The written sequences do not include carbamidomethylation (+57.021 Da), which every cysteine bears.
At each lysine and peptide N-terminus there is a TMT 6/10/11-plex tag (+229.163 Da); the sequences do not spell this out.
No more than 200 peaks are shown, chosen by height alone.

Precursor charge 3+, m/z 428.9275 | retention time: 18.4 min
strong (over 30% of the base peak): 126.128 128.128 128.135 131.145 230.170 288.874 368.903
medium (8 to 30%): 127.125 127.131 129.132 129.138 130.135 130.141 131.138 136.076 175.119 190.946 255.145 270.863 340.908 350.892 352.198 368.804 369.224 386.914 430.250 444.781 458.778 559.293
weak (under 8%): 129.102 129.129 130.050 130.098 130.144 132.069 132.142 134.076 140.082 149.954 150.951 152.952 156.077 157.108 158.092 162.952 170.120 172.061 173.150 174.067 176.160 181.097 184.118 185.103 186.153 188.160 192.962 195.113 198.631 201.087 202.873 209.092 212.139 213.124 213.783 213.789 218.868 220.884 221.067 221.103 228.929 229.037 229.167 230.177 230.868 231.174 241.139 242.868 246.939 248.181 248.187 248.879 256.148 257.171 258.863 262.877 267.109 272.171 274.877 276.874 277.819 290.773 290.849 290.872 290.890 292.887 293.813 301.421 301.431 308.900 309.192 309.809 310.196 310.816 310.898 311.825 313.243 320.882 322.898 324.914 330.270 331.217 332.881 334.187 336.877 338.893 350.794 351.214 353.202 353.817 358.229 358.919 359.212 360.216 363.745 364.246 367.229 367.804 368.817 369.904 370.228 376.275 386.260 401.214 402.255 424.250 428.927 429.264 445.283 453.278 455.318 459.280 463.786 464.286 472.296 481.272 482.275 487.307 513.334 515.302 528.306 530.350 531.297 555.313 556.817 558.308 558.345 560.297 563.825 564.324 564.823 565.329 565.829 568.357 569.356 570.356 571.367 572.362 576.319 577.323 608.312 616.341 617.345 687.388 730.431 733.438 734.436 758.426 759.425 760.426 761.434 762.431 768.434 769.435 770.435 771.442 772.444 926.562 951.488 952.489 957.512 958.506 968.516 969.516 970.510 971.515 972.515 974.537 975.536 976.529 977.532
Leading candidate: EAEKPPR
Est. probability: 0.95
Modifications: only the fixed ones
Matched intensity: 48%
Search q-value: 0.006
Protein: SH3 and multiple ankyrin repeat domains protein 3 (Shank3, Q4ACU6)
Location: 1177-1183
Observed mass: 1283.761 Da
Residues the ladder does not order: A2-E3
Matched peaks: reporter at 126.13, reporter at 127.13, reporter at 127.13, reporter at 128.13, reporter at 128.14, reporter at 129.13, reporter at 129.13, reporter at 129.14, reporter at 130.14, reporter at 130.14, reporter at 130.14, reporter at 131.14, reporter at 131.15, reporter isotope at 132.14, y1-H2O at 157.11, y1-NH3 at 158.09, y1 at 175.12, cleaved tag at 230.17, cleaved tag isotope at 231.17, y2-NH3 at 255.15, y2-NH3 isotope at 256.15, y2 at 272.17, a1 at 331.22, y3-H2O at 351.21, y3-NH3 at 352.20, y3-NH3 isotope at 353.20, b1 at 359.21, b1 isotope at 360.22, y4^2+ at 363.75, y4^2+ isotope at 364.25, y3 at 369.22, y3 isotope at 370.23, a2 at 402.26, precursor^3+ at 428.93, precursor^3+ isotope at 429.26, b4^2+ at 458.78, b4^2+ isotope at 459.28, y6^2+ at 463.79, y6^2+ isotope at 464.29, a3 at 531.30, b3 at 559.29, b3 isotope at 560.30, y6 at 926.56

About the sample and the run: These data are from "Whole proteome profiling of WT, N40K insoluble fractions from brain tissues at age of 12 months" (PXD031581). This sample is of Mus musculus origin. Cleaved with trypsin. MS2 spectra: HCD, acquired on Q Exactive HF.